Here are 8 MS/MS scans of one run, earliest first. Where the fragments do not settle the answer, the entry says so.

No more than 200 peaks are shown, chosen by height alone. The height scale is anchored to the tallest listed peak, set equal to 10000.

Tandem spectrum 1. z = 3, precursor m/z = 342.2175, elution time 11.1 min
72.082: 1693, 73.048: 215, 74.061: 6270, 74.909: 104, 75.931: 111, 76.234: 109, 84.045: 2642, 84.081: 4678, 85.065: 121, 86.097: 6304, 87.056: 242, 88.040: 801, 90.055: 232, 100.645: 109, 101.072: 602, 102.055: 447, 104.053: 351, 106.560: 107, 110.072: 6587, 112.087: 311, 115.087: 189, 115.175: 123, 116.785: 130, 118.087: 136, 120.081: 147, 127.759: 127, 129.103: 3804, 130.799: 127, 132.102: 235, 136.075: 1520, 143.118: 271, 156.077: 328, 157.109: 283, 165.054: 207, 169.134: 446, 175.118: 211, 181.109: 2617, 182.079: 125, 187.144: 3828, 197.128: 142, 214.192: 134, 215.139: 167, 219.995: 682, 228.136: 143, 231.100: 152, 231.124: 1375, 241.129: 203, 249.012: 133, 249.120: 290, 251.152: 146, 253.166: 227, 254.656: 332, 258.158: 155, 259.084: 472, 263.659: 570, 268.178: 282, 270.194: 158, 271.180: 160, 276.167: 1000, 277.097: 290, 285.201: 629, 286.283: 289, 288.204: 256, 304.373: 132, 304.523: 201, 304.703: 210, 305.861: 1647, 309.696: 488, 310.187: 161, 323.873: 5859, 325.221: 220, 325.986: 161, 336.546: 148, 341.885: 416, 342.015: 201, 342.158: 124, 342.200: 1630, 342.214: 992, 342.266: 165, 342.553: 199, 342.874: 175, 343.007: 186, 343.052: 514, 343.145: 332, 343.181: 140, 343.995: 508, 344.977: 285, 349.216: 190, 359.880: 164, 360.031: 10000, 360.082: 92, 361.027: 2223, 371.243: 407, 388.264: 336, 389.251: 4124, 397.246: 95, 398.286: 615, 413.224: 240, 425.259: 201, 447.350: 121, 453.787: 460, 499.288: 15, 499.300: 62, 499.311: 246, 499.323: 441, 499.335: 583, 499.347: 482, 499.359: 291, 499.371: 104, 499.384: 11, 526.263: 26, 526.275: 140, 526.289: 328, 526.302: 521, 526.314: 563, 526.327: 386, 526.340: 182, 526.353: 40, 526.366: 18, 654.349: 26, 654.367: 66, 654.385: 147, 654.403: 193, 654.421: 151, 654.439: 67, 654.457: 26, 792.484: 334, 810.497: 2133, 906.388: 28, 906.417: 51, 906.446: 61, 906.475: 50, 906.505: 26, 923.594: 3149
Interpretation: TLRKHTRL
P(correct): 98%
Lower-ranked matches: -
Cleavages seen: 7 of 7 | Order not shown by the fragments: none
Matched peaks: 74.061 [a1], 84.081 [immonium K-NH3], 86.097 [immonium L/I], 110.072 [immonium H], 112.087 [immonium R-NH3], 132.102 [y1], 187.144 [a2], 197.128 [b2-H2O], 215.139 [b2], 254.656 [y4-H2O^2], 263.659 [y4^2], 270.194 [y2-H2O], 271.180 [y2-NH3], 288.204 [y2], 309.696 [b5-H2O^2], 310.187 [b5-NH3^2], 336.546 [prec-NH3^3], 371.243 [b3], 389.251 [y3], 397.246 [y6-NH3^2], 398.286 [LRK internal], 453.787 [y7-NH3^2], 499.335 [b4], 526.314 [y4], 654.403 [y5], 810.497 [y6], 923.594 [y7]

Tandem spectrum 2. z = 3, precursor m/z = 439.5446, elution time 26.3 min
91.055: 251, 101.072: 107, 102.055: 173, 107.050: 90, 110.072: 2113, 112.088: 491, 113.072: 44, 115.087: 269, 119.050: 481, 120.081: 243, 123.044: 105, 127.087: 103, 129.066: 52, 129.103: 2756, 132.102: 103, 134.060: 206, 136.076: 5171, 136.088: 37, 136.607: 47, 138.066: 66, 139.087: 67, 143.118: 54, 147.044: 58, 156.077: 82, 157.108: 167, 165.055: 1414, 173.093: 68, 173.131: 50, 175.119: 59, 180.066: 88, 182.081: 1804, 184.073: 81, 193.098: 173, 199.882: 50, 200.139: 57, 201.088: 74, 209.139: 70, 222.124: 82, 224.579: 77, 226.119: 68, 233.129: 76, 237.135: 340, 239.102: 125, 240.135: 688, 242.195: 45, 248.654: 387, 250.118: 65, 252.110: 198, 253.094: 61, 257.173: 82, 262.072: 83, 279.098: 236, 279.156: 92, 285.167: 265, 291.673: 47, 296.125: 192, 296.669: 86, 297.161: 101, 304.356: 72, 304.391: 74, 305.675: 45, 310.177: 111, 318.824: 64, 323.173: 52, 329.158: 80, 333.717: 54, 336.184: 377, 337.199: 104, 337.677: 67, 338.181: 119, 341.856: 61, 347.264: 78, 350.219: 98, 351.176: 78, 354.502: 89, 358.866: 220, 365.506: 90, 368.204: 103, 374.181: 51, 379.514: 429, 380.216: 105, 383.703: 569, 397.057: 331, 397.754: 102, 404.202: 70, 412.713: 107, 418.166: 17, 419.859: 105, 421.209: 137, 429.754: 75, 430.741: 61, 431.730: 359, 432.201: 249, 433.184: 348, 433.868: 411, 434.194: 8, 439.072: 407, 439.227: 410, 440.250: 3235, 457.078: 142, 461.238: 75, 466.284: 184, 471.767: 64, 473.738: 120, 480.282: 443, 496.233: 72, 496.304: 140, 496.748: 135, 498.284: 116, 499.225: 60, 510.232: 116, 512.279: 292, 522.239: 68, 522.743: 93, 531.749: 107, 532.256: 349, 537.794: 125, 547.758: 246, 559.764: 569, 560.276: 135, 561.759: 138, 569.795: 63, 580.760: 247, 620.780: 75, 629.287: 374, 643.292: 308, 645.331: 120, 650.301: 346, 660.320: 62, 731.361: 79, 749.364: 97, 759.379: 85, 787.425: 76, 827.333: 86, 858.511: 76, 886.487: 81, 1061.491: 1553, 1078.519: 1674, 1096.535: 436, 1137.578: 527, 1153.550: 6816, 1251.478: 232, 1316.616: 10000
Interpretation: none found
Some peaks fit a peptide that may have been co-isolated: RQM[Oxidation]KNIVHNY, charge 3, m/z 440.23; its peaks: 182.081 [y1], 285.167 [b2], 296.125 [y2], 432.201 [b3], 433.184 [y3], 645.331 [y5], 759.379 [y6], 787.425 [b6], 886.487 [b7]

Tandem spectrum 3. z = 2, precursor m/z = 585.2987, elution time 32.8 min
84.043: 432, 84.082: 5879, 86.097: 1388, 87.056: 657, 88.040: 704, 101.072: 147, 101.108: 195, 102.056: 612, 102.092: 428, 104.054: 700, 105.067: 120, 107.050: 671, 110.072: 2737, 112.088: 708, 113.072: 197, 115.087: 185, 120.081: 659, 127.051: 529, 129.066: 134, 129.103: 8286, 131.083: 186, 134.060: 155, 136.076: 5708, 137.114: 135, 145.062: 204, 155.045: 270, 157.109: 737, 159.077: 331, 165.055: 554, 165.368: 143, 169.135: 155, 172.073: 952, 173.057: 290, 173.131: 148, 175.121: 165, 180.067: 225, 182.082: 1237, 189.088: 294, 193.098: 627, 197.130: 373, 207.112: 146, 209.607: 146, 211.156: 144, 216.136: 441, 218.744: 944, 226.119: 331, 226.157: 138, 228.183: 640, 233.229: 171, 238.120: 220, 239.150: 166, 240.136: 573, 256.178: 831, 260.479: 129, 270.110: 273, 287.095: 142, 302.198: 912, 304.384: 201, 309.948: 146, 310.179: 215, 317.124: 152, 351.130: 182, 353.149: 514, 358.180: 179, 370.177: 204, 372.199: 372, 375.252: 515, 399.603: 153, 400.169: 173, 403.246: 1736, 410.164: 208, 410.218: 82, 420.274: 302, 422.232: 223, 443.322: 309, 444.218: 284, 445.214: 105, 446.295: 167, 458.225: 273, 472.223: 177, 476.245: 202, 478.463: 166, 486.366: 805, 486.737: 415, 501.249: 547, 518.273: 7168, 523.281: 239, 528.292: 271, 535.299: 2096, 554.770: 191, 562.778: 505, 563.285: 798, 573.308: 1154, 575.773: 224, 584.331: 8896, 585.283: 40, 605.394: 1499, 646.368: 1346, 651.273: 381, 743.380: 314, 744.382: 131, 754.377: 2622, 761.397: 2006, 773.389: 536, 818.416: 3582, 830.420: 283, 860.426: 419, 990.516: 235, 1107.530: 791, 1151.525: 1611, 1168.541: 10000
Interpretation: unknown

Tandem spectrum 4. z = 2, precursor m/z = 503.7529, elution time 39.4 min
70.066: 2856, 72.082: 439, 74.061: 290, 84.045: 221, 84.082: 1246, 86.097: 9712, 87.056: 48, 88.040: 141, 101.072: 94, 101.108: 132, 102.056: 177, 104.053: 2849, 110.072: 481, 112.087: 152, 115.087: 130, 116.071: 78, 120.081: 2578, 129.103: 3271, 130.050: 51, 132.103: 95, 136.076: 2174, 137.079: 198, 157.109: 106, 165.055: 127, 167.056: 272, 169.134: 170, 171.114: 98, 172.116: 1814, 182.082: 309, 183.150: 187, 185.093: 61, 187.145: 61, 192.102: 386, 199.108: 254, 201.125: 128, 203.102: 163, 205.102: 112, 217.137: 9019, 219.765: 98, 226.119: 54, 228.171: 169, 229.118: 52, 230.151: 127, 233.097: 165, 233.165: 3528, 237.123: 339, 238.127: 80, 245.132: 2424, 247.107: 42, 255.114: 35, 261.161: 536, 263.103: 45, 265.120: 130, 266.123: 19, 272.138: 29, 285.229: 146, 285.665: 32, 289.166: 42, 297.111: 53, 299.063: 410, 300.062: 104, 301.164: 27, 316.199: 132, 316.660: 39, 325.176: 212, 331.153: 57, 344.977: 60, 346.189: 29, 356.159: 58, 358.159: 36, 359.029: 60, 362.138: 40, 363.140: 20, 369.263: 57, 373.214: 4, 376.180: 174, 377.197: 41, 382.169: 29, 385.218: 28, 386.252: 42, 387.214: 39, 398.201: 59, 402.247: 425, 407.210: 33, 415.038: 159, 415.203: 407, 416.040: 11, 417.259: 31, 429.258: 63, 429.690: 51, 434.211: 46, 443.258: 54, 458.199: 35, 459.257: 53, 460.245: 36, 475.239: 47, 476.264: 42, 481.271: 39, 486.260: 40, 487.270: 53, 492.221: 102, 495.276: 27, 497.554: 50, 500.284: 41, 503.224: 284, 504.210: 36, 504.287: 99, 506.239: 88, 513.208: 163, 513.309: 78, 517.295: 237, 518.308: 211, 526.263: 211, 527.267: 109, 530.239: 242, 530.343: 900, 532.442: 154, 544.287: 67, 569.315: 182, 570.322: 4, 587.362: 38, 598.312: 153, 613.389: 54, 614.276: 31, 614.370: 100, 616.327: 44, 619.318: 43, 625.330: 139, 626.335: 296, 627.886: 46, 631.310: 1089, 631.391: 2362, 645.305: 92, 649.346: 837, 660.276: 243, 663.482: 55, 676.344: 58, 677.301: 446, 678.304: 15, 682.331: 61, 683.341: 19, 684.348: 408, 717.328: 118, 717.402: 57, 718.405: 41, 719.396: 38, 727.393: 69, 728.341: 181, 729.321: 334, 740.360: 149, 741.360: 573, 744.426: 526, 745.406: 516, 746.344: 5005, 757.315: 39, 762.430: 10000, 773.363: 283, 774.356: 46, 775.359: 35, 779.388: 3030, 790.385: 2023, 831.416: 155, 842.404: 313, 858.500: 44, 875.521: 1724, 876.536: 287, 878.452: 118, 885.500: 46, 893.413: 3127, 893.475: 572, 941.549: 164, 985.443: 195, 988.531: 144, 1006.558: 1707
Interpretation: IFDSRGNPT
P(correct): 85%
Lower-ranked matches: -
Cleavages seen: 7 of 8 | Order not shown by the fragments: P8-T9
Matched peaks: 70.066 [immonium P], 74.061 [immonium T], 86.097 [immonium L/I], 87.056 [immonium N], 88.040 [immonium D], 102.056 [y1-H2O], 112.087 [immonium R-NH3], 120.081 [immonium F], 199.108 [y2-H2O], 233.165 [a2], 261.161 [b2], 301.164 [SRG internal], 415.203 [SRGN internal], 506.239 [FDSR internal], 544.287 [y5], 619.318 [b5], 631.310 [y6], 676.344 [b6], 728.341 [y7-H2O], 729.321 [y7-NH3], 746.344 [y7], 773.363 [b7-NH3], 790.385 [b7], 893.413 [y8]

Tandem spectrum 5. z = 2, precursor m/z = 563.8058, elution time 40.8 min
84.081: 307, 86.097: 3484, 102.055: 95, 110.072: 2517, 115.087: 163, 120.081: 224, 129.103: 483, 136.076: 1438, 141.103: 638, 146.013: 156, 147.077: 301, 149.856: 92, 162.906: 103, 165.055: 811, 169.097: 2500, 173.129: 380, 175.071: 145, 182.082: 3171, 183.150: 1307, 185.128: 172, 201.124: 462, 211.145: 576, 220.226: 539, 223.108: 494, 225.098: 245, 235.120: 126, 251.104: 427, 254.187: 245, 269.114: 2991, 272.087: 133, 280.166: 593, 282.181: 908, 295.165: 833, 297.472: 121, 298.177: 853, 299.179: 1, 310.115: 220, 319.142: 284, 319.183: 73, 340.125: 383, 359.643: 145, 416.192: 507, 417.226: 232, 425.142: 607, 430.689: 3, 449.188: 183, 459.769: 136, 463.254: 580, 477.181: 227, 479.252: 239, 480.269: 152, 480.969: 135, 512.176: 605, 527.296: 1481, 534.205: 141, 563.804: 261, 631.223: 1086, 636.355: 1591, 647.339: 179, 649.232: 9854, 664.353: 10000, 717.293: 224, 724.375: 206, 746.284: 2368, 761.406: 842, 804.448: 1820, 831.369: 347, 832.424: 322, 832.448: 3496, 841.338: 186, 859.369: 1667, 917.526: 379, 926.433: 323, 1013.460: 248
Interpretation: RIQEHPAIY
P(correct): 90%
Lower-ranked matches: -
Cleavages seen: 5 of 8 | Order not shown by the fragments: R1-E4
Matched peaks: 86.097 [immonium L/I], 102.055 [immonium E], 110.072 [immonium H], 136.076 [immonium Y], 141.103 [PA-CO internal], 169.097 [PA internal], 182.082 [y1], 185.128 [AI internal], 235.120 [HP internal], 282.181 [PAI internal], 295.165 [y2], 463.254 [y4], 527.296 [b4], 563.804 [prec^2], 636.355 [a5], 664.353 [b5], 761.406 [b6], 804.448 [a7], 832.448 [b7]

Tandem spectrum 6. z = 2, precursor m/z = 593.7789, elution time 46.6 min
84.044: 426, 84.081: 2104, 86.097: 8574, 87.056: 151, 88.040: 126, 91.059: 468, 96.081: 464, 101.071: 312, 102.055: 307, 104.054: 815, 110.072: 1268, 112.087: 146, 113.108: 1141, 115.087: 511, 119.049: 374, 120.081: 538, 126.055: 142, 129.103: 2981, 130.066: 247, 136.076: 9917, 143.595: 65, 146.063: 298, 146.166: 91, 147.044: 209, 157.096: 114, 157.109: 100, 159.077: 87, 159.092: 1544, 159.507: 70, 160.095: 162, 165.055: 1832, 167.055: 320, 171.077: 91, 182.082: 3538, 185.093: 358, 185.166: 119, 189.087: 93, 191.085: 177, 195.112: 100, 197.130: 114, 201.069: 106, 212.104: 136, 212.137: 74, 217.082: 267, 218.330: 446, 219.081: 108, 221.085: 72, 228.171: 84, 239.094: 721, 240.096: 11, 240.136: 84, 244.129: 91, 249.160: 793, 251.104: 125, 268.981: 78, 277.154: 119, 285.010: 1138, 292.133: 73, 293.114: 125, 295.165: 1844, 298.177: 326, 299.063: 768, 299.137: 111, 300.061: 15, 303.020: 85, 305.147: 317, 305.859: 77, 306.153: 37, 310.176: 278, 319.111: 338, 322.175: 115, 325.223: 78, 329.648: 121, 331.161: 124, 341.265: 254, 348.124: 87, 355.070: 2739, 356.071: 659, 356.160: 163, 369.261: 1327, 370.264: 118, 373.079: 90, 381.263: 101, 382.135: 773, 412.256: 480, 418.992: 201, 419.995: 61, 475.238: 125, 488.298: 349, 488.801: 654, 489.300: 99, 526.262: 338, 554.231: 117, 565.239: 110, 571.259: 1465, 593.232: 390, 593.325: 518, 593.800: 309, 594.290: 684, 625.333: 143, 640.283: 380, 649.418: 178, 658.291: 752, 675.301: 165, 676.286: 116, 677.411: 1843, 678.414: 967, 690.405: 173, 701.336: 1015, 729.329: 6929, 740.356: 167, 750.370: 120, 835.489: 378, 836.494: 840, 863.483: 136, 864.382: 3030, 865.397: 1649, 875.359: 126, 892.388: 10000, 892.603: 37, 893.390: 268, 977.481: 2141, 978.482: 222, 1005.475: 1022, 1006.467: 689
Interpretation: RQNGDSAYLY
P(correct): 90%
Lower-ranked matches: -
Cleavages seen: 5 of 9 | Order not shown by the fragments: R1-D5
Matched peaks: 84.044 [immonium Q-NH3], 86.097 [immonium L/I], 87.056 [immonium N], 88.040 [immonium D], 101.071 [immonium Q], 112.087 [immonium R-NH3], 136.076 [immonium Y], 159.077 [SA internal], 182.082 [y1], 277.154 [y2-H2O], 295.165 [y2], 329.648 [b6^2], 356.160 [b7-H2O^2], 554.231 [b5-NH3], 571.259 [b5], 640.283 [b6-H2O], 658.291 [b6], 701.336 [a7], 729.329 [b7], 875.359 [b8-NH3], 892.388 [b8], 893.390 [b8 13C], 977.481 [a9], 978.482 [a9 13C], 1005.475 [b9]

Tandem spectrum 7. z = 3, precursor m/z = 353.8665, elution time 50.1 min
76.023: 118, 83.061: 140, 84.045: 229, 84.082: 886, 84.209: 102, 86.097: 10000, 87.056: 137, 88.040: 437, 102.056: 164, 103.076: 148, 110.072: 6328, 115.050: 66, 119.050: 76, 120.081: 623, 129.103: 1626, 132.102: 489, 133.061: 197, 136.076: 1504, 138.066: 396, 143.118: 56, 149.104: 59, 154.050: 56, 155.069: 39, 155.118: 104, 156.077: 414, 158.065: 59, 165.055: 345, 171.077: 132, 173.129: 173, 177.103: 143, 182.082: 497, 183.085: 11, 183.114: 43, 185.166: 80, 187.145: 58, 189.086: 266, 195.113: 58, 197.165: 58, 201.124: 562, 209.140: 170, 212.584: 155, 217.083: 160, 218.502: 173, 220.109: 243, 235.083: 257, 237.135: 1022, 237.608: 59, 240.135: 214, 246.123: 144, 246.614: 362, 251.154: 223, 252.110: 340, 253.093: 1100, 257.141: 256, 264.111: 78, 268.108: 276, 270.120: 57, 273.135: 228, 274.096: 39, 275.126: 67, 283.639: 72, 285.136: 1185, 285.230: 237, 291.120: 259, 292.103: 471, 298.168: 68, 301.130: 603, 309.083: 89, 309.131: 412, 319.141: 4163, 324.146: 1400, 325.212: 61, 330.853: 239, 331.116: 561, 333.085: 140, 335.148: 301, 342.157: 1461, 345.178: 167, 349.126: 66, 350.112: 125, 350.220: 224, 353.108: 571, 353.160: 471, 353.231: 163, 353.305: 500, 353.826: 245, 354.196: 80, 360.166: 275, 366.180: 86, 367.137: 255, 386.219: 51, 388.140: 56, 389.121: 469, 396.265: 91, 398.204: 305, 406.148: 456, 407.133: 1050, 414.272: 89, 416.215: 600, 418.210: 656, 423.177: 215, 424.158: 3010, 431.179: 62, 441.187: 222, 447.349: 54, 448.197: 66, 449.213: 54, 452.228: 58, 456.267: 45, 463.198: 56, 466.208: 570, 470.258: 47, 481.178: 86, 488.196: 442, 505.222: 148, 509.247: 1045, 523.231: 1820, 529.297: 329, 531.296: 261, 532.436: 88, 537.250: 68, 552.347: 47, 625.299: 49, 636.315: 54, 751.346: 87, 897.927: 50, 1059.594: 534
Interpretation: SEKALIVHY
P(correct): 99%
Lower-ranked matches: -
Cleavages seen: 7 of 8 | Order not shown by the fragments: S1-E2
Matched peaks: 84.045 [immonium E-H2O], 84.082 [immonium K-NH3], 86.097 [immonium L/I], 102.056 [immonium E], 110.072 [immonium H], 136.076 [immonium Y], 182.082 [y1], 183.085 [y1 13C], 189.086 [a2], 209.140 [VH-CO internal], 217.083 [b2], 237.135 [VH internal], 301.130 [y2-H2O], 319.141 [y2], 345.178 [b3], 350.220 [IVH internal], 398.204 [b4-H2O], 416.215 [b4], 418.210 [y3], 529.297 [b5], 531.296 [y4]
Looks chimeric with: GNHDIGFHY, charge 3, m/z 353.83; its peaks: 309.131 [b3], 424.158 [b4], 466.208 [y3], 523.231 [y4], 636.315 [y5], 751.346 [y6]

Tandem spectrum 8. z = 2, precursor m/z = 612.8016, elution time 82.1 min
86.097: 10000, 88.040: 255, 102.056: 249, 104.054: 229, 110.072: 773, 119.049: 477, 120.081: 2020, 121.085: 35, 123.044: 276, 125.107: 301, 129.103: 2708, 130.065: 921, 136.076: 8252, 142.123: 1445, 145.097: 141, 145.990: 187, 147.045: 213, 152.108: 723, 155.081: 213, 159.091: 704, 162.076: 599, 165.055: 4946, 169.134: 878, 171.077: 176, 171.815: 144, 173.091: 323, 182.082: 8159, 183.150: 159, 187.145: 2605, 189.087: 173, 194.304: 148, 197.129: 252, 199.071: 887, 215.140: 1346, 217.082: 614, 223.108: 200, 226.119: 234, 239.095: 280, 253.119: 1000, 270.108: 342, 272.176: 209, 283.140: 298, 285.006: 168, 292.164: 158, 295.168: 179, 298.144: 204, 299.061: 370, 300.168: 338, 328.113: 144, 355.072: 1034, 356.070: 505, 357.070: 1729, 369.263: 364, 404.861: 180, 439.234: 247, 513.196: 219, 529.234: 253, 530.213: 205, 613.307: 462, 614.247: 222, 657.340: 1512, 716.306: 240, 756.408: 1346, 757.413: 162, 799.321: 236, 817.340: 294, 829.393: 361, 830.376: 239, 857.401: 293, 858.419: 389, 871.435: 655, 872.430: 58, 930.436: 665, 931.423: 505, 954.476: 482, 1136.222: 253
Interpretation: KYFFAVDTAY
P(correct): 99%
Lower-ranked matches: -
Cleavages seen: 7 of 9 | Order not shown by the fragments: K1-Y2, F4-A5
Matched peaks: 88.040 [immonium D], 120.081 [immonium F], 121.085 [immonium F 13C], 136.076 [immonium Y], 182.082 [y1], 253.119 [y2], 292.164 [b2], 439.234 [b3], 657.340 [b5], 756.408 [b6], 757.413 [b6 13C], 871.435 [b7], 954.476 [b8-H2O]

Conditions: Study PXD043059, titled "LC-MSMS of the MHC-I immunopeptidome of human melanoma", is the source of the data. Taxon: Homo sapiens. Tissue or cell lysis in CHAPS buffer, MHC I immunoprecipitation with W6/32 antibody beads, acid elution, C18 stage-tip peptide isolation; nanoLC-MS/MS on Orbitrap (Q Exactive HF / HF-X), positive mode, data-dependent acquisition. The peptides went into the measurement without being digested by a protease.